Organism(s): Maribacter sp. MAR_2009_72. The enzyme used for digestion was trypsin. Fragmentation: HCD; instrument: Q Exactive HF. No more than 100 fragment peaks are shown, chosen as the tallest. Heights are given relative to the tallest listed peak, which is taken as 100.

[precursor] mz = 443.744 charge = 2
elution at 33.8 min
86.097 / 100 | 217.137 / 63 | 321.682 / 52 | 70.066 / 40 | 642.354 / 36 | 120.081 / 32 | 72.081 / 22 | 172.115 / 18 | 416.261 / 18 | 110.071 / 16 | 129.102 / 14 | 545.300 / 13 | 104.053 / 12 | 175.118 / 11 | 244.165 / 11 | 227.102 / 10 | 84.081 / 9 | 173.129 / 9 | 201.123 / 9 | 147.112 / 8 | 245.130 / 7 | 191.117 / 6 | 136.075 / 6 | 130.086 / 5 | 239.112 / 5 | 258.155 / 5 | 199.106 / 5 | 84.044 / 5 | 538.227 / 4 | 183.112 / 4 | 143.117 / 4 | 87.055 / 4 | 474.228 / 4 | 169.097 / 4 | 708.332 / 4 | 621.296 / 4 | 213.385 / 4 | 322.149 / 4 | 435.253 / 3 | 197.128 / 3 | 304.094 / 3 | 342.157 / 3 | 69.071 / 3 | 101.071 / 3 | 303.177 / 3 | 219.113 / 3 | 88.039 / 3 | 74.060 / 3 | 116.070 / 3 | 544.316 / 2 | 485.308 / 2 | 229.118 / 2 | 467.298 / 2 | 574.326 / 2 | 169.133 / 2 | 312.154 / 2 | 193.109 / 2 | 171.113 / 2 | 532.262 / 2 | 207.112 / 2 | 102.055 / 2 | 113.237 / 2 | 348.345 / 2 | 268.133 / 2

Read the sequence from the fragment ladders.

For the precursor at m/z 443.744 in charge state 2+, the neutral mass is 885.473 Da.

Starting from water plus a proton (19.018), the y series reads from the C-terminus:
y1 175.118: +156.100 = R
y2 303.177: +128.059 = Q
y3 416.261: +113.084 = L/I
y4 545.300: +129.039 = E
y5 642.354: +97.054 = P
What is left from the last y ion to MH+: 244.13 = maybe F + P, or L/I + M; order not shown

Together the steps give {244.13}PELQR, with each open stretch written as its mass. L stands for leucine or isoleucine, which have the same mass.

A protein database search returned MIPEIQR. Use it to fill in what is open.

244.13: MI, 244.125 by calculation
Whole peptide: calculated 885.474 Da, measured 885.473.

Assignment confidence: confident, 99%
Assigned peaks: imm L/I (86.097) | a2 (217.137) | y5(2+) (321.682) | imm P (70.066) | y5 (642.354) | y3 (416.261) | y4 (545.300) | imm M (104.053) | y1 (175.118) | PE internal (227.102) | b2 (245.130) | PE-28 internal (199.106) | imm E-18 (84.044) | imm Q (101.071) | y2 (303.177) | imm E (102.055)